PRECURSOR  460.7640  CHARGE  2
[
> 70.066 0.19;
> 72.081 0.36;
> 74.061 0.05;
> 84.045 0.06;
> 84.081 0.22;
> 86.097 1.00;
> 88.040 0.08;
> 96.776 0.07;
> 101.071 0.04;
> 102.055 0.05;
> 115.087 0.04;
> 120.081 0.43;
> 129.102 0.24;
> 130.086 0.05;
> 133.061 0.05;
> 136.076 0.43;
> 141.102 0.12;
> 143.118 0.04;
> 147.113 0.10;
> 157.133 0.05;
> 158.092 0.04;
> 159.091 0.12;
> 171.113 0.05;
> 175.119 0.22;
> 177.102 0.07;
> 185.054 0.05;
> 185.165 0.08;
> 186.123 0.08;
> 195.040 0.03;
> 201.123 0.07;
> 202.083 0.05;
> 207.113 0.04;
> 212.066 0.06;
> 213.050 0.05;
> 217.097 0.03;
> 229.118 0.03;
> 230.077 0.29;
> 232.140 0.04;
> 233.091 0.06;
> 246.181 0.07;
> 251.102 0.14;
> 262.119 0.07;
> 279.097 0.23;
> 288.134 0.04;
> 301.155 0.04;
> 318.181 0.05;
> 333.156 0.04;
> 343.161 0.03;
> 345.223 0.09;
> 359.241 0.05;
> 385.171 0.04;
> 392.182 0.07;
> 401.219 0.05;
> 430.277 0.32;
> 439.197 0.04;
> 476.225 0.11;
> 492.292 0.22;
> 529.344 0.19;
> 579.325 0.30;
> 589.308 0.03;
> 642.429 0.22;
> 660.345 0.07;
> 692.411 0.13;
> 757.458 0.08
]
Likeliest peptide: YDLVAIAR - 99%
Mods: none | Elemental formula: C42H69N11O12 | Theoretical neutral mass: 919.5127 Da | Precursor mass error: +0.8 ppm | Matched intensity: 46% | Bond coverage: 6 of 7 | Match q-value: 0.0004 | Residues whose order the peaks leave open: I6-A7
Fragment annotation:
m/z 72.08: immonium V
m/z 86.10: immonium L/I
m/z 88.04: immonium D
m/z 136.08: immonium Y
m/z 143.12: internal VA-CO
m/z 158.09: y1-NH3
m/z 171.11: internal VA
m/z 175.12: y1
m/z 201.12: internal DL-CO
m/z 229.12: internal DL
m/z 251.10: a2
m/z 279.10: b2
m/z 359.24: y3
m/z 392.18: b3
m/z 430.28: y4
m/z 529.34: y5
m/z 642.43: y6
m/z 757.46: y7

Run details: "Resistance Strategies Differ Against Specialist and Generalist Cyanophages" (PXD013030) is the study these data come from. Experimental condition: organism: Synechococcus; treatment: cyanophage infection. Protease: trypsin. Data were collected with HCD fragmentation on Q Exactive.